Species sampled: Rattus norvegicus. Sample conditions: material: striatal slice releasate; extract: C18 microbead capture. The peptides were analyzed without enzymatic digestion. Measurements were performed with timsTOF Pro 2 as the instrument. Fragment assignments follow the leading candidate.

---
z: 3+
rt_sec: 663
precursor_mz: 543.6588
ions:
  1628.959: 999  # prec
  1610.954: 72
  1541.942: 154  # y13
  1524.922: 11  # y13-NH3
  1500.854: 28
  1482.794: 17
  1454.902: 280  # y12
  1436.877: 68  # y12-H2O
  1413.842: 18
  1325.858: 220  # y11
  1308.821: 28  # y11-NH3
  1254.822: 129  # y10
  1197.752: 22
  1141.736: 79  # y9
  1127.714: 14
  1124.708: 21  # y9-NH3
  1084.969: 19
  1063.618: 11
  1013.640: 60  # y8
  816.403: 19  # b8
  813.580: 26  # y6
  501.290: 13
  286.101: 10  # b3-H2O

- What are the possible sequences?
  SSEALKAEKRRLIK
Estimated confidence: 99%

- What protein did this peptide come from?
  Microtubule-associated protein 1A (Map1a, P34926), residues 384 to 397 (other genes whose proteins hold it: 2).

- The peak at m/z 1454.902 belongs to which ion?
  That peak, m/z 1454.902, is y12: the last 12 residues (EALKAEKRRLIK), charge 1+.